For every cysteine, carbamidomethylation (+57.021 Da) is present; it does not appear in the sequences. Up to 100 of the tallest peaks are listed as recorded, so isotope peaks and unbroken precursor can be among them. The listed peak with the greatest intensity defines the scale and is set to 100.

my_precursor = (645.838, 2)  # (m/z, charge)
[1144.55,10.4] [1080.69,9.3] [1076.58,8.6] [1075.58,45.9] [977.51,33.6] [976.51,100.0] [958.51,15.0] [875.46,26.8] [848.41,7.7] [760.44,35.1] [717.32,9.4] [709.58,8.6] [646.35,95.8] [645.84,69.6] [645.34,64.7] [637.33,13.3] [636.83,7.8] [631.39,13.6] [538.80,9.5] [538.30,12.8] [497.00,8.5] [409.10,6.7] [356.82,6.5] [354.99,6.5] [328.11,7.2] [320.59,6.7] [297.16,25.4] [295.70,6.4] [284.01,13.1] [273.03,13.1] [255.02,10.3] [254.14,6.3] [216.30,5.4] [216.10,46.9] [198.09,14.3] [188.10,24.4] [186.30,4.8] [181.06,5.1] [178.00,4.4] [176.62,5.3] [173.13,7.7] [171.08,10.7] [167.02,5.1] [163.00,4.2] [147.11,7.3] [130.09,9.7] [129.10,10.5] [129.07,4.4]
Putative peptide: NTVTDESRQLK (prob. 99%)
Mods: none | Calculated mass: 1289.6575 Da | Bond coverage: 6 of 10 | From protein: Intraflagellar transport protein 70A (IFT70A, Q86WT1) | Location: 644-654 | Taxon: Homo sapiens | Residues the ladder does not order: N1-T2, S7-L10
Fragment ions: 129.10 [y1-18]; 130.09 [y1-17]; 147.11 [y1]; 188.10 [a2]; 198.09 [b2-18]; 216.10 [b2]; 297.16 [b3-18]; 538.30 [y9(2+)]; 538.80 [y9(2+) iso1]; 631.39 [y5]; 636.83 [precursor-18(2+)]; 637.33 [precursor-17(2+)]; 645.84 [precursor(2+)]; 760.44 [y6]; 875.46 [y7]; 958.51 [y8-18]; 976.51 [y8]; 977.51 [y8 iso1]; 1075.58 [y9]; 1076.58 [y9 iso1]; 1144.55 [b10]

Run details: The specimen is from Homo sapiens. Enzyme used for proteolysis: trypsin. The experiment used HCD for fragmentation.